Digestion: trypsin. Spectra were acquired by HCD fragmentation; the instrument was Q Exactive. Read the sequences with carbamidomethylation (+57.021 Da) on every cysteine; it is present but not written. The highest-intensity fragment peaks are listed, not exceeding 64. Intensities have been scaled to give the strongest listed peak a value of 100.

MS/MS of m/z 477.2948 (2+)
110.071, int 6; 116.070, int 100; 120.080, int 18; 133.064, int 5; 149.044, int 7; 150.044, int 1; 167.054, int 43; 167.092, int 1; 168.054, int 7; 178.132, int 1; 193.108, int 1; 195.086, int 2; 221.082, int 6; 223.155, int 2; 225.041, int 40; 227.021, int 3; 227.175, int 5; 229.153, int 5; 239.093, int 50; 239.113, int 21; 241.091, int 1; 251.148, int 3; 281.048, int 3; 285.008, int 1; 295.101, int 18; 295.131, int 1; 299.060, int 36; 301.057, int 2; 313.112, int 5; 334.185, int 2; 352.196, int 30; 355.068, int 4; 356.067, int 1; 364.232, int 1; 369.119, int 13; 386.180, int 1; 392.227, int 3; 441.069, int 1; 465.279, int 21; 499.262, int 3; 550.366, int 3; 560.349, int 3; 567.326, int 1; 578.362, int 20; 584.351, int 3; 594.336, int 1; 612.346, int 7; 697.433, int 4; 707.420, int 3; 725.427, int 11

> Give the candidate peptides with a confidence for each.
THILLFLP
ID confidence: 99%

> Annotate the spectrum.
116.070 -> y1+ | 352.196 -> b3+ | 465.279 -> b4+ | 239.113 -> b2+ | 578.362 -> b5+ | 120.080 -> F immonium | 725.427 -> b6+ | 110.071 -> H immonium | 227.175 -> int IL | 229.153 -> y2+ | 697.433 -> a6+ | 707.420 -> b6-H2O+ | 251.148 -> int HI | 550.366 -> a5+ | 560.349 -> b5-H2O+ | 223.155 -> int HI-CO | 334.185 -> b3-H2O+ | 364.232 -> int HIL